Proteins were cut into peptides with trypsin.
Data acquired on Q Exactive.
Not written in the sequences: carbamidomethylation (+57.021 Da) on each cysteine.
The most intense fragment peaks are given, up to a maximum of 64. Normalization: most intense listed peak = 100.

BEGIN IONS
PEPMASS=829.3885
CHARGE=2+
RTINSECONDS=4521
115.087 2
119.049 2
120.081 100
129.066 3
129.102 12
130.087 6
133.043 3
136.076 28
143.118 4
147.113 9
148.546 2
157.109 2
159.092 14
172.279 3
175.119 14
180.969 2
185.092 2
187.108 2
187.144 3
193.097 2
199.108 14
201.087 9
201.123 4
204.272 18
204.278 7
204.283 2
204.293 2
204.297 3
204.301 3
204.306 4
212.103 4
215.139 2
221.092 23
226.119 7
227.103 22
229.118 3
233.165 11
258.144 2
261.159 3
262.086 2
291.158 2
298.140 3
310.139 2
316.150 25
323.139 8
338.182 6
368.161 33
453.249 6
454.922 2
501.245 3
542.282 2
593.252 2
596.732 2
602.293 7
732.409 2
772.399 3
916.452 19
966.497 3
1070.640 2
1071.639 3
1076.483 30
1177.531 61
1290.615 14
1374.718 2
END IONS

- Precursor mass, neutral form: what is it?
  1656.762 Da; that is (m/z − 1.00728) times 2.

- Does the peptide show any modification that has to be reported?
  No, none.

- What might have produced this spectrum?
  1. YGFITCSGGLTYYR 99%

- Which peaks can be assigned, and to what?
  120.081 imm. F | 1177.531 y10+ | 368.161 b3+ | 1076.483 y9+ | 136.076 imm. Y | 221.092 b2+ | 916.452 y8+ | 175.119 y1+ | 1290.615 y11+ | 233.165 FI-CO internal | 602.293 y4+ | 338.182 y2+ | 133.043 imm. C(cam) | 772.399 y6+ | 501.245 y3+ | 187.144 IT-CO internal | 261.159 FI internal | 157.109 y1-H2O+ | 193.097 a2+ | 262.086 TC internal | 215.139 IT internal

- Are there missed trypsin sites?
  Zero.